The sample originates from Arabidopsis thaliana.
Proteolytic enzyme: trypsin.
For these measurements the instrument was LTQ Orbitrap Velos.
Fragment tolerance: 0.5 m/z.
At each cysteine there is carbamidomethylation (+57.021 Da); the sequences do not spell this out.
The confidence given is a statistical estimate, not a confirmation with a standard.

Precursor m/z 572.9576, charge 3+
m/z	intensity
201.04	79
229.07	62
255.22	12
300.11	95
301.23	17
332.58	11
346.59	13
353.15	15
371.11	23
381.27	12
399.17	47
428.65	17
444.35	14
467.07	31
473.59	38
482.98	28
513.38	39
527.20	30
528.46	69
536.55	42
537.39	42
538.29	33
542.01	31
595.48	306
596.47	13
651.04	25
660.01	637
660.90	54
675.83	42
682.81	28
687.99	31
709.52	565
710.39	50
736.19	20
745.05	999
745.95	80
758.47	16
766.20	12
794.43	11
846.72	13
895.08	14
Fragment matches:
mz,ion
595.48,y10(2+)
660.01,y11(2+)
709.52,y12(2+)
745.05,y13(2+)
229.07,b2
300.11,b3
399.17,b4
201.04,a2
Peptide: DLAVEGNEIIREACK, 90%; or MPLGNFVEQVACVPR, 5%
Formula: C71H121N21O26S
Measured neutral mass: 1715.851 Da
Order taken from the database: D1-L2, G6-K15